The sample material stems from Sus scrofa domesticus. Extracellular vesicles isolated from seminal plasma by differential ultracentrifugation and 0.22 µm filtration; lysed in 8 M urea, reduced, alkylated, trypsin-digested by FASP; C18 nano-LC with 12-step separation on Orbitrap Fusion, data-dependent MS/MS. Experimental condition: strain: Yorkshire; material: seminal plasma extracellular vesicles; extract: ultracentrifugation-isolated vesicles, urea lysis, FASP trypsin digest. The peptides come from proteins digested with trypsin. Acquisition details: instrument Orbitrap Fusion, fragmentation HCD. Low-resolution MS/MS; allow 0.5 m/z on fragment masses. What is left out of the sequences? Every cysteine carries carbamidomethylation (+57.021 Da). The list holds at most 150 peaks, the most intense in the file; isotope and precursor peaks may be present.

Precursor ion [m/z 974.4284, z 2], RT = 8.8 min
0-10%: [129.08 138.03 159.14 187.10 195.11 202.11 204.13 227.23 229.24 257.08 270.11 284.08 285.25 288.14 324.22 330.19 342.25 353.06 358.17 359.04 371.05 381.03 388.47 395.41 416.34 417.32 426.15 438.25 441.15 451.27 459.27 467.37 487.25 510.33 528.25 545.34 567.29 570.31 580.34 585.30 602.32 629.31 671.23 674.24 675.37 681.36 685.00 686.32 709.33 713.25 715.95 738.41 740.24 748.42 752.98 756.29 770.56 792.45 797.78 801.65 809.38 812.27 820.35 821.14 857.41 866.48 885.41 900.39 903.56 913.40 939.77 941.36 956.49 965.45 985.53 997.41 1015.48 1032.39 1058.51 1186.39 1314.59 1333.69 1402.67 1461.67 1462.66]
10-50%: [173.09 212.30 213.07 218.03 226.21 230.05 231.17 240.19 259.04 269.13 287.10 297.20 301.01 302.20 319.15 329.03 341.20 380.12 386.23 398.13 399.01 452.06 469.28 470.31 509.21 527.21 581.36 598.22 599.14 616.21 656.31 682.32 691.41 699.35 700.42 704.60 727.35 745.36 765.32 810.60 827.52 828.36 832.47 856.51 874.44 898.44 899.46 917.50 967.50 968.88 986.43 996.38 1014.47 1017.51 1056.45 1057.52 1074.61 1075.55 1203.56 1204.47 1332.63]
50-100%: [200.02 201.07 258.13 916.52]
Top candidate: AEGAGTEEEGTPKENETQA
Confidence: 99%
Runners-up: none
Modifications: none | Formula: C77H122N22O37 | Precursor mass error: +4.2 ppm | Matched intensity: 49% | Backbone bonds with an ion: 13 of 18 | Organism: Sus scrofa | Precursor neutral mass: 1946.842 Da | Specificity: one end was not made by the enzyme | Order taken from the database: A1-E2, P12-K13, E14-E16, Q18-A19
Annotation:
ion	m/z
y2	218.03
y3	319.15
y6	691.41
y8	916.52
y9	1017.51
y9 2+	509.21
y10	1074.61
y11	1203.56
y11 2+	602.32
y12	1332.63
y13	1461.67
y15 2+	810.60
b2	201.07
b3	258.13
b4	329.03
b5	386.23
b6	487.25
b7	616.21
b8	745.36
b11	1032.39
y2-H2O	200.02
y6-NH3	674.24
y8-H2O	898.44
y8-NH3	899.46
y12-H2O	1314.59
b3-H2O	240.19
b6-H2O	469.28
b7-H2O	598.22
b8-H2O	727.35
b10-H2O	913.40
b11-H2O	1014.47
a2	173.09
a3	230.05
a5	358.17
a6	459.27
b9 or y17 2+	874.44
precursor-H2O 2+	965.45
b7-H2O isotope	599.14
y8-NH3 isotope	900.39
y8 isotope	917.50
b11-H2O isotope	1015.48
y10 isotope	1075.55
y11 isotope	1204.47
y12 isotope	1333.69
y13 isotope	1462.66